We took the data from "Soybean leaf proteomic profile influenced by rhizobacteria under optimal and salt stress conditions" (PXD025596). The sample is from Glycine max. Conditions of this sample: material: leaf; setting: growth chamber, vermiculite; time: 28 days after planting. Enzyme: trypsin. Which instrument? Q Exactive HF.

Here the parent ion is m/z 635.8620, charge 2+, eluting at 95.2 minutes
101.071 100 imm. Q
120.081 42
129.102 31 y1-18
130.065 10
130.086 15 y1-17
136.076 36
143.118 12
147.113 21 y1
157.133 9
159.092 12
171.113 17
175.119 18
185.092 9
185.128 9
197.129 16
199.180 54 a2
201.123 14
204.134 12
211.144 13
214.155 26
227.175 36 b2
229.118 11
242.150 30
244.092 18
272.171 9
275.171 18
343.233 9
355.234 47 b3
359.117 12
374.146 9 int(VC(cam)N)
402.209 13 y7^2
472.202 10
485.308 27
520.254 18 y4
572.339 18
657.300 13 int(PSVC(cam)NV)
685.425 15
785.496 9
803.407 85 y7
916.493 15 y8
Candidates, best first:
1. LLQLPSVC(cam)NVK [very high, 99%]
Chemical formula: C56H99N15O16S
Matched intensity: 51%
Bond coverage: 5 of 10
Observed mass: 1269.709 Da
Order not shown by the fragments: P5-V7, C8-V10
Probable second peptide in the scan: LDQDILSPLAGK [z=2] - y2 = 204.134 | b2 = 229.118 | y3 = 275.171 | b4 = 472.202 | y5 = 485.308 | y6 = 572.339 | y7 = 685.425